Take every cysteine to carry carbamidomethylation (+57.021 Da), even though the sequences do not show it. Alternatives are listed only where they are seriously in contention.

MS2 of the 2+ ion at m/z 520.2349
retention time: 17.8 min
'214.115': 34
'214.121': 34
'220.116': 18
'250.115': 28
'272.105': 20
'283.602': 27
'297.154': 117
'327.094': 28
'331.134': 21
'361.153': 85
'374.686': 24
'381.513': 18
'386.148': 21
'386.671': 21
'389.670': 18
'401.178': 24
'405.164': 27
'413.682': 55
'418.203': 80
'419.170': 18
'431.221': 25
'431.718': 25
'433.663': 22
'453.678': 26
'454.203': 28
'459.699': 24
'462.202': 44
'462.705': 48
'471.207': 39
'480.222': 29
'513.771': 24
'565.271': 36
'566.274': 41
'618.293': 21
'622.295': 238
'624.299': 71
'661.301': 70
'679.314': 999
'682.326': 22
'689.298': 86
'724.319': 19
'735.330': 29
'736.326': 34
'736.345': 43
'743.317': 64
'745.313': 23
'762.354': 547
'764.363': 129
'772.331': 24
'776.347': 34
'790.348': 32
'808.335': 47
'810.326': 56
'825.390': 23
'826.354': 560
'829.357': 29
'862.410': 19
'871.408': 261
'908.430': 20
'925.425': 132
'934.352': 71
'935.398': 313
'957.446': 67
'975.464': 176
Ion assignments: y6 679.314; y7 826.354; y7-CH4SO 762.354; y5 622.295; y8 925.425; b3-CH4SO 297.154; b3 361.153; y3 418.203; y6-H2O 661.301; y7(2+) 413.682; y7-H2O 808.335; y4 565.271; b2 214.121; y8-H2O(2+) 454.203; y7-NH3(2+) 405.164; y3-NH3 401.178
Candidates, best first:
#1 NVM(ox)GGFNER | very strong
Mods: oxidation on M3; Elemental formula: C42H66N14O15S; Calculated monoisotopic mass: 1038.4553 Da; Bond coverage: 6 of 8

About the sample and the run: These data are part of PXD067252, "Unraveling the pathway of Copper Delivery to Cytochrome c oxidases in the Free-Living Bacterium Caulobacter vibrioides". Organism(s): Caulobacter vibrioides NA1000. Enzyme used for proteolysis: trypsin. Source instrument: timsTOF Pro.